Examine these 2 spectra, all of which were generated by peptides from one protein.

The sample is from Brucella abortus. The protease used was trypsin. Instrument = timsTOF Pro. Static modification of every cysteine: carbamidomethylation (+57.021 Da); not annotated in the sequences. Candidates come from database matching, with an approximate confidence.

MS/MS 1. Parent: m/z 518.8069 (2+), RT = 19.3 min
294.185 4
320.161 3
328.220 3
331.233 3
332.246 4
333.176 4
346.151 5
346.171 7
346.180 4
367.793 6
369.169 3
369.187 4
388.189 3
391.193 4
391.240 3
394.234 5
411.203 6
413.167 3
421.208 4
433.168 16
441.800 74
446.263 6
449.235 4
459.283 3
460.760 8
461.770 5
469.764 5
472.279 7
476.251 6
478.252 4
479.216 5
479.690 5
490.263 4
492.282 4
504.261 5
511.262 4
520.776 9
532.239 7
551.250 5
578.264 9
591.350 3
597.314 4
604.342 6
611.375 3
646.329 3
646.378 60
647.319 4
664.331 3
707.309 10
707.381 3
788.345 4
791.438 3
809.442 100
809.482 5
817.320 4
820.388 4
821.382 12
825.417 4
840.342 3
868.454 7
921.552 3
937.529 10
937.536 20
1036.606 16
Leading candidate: VKYTVDAIK - 99%
Peak labels:
y3: 331.233
b3: 391.240
y4: 446.263
y8-17(2+): 460.760
YTVD internal: 479.216
b4: 492.282
b5: 591.350
y6: 646.378
y7-18: 791.438
y7: 809.442
y8: 937.536
precursor: 1036.606

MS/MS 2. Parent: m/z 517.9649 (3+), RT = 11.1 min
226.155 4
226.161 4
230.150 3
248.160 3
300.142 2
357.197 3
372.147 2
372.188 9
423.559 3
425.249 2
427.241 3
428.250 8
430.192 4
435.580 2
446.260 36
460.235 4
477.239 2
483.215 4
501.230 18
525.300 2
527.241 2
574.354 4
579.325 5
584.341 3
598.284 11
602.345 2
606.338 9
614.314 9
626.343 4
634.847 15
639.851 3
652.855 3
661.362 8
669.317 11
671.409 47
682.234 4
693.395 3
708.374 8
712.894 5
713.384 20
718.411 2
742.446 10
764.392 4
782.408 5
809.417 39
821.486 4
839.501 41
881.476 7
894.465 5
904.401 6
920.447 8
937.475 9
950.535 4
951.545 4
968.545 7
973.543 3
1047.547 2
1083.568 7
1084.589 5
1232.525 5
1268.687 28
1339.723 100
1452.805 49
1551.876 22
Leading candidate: VLAGKDEPAPKPTTK - 99%
Peak labels:
b5-18(2+): 226.155
y2-18: 230.150
y2: 248.160
b7(2+): 357.197
AGKD internal: 372.188
y4-18: 428.250
GKDE internal: 430.192
y4: 446.260
PKPTT internal: 525.300
y5: 574.354
b6: 584.341
b12(2+): 602.345
y11(2+): 606.338
y12(2+): 634.847
y13-18(2+): 661.362
y6: 671.409
b7: 713.384
y7: 742.446
y8-18: 821.486
y8: 839.501
b9: 881.476
y9-18: 950.535
y9-18 isotope: 951.545
y9: 968.545
y10: 1083.568
y12: 1268.687
y13: 1339.723
y14: 1452.805
precursor: 1551.876

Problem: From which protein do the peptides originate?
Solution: ClpA, ATP-dependent Clp protease, ATP-binding subunit ClpA (clpA, Q57CX0).

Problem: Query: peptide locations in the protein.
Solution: VKYTVDAIK (383-391), VLAGKDEPAPKPTTK (795-809).

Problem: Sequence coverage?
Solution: 24/824 residues (3%).